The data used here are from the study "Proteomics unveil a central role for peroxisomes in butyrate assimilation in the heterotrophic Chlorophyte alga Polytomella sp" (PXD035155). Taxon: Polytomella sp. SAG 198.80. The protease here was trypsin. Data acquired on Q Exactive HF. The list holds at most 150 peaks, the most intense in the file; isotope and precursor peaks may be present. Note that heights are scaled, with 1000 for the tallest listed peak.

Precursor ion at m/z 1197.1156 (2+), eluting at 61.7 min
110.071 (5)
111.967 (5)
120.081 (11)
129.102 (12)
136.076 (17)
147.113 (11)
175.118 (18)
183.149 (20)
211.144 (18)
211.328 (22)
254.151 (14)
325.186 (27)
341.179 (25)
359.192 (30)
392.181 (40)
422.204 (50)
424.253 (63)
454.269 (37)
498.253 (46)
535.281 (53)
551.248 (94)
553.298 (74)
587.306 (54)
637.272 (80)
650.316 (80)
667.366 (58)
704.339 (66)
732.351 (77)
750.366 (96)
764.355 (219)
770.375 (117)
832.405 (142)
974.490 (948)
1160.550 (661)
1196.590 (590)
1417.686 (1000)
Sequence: YDLSSLAILGTVGEPINVEGW[+31.9898]K - 40%; other - 60%
Precursor neutral mass: 2392.217 Da
Fragment matches: 1417.686 y13 | 974.490 y8 | 1160.550 y10 | 764.355 y6 | 750.366 b7 | 551.248 y4 | 650.316 y5 | 732.351 b7-18 | 553.298 internal PINVE | 424.253 internal PINV | 422.204 y3 | 392.181 b3 | 359.192 internal SSLA | 325.186 internal PIN | 183.149 internal PI-28 | 211.144 internal PI | 136.076 imm. Y | 129.102 y1-18 | 147.113 y1